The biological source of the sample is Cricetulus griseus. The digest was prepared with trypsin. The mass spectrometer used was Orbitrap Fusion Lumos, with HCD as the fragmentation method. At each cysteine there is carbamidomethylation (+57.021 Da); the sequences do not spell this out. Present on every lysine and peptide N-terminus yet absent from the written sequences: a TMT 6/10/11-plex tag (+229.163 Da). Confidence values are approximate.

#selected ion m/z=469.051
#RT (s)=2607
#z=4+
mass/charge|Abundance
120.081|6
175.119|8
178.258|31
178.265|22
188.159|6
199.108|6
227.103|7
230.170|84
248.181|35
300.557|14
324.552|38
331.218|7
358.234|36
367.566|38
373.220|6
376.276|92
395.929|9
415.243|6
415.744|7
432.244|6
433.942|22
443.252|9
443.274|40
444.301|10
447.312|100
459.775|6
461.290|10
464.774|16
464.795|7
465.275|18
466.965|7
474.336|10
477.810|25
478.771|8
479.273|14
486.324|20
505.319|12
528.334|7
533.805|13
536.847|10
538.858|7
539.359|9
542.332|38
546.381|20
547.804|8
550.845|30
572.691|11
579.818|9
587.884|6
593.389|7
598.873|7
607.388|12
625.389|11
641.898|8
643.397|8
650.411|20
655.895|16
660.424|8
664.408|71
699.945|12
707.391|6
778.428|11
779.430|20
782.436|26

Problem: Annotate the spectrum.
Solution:
376.276 y1
447.312 y2
546.381 y3
660.424 y4
486.324 b4^2
324.552 b4^3
550.845 b5^2
367.566 b5^3
607.388 b6^2
664.408 b7^2
443.274 b7^3
643.397 y4-NH3
477.810 b4-NH3^2
542.332 b5-NH3^2
598.873 b6-NH3^2
655.895 b7-NH3^2
464.795 precursor-NH3^4
230.170 cleaved tag

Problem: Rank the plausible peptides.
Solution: KLRDEINVAK
Assignment confidence: 0.99

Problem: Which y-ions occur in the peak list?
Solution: y1, y2, y3 and y4.

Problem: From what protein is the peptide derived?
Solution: Stromal interaction molecule 1 (A0A8C2QMI8), residues 285 to 294; number of other genes with the same peptide: 4.

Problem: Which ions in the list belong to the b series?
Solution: b4, b5, b6 and b7.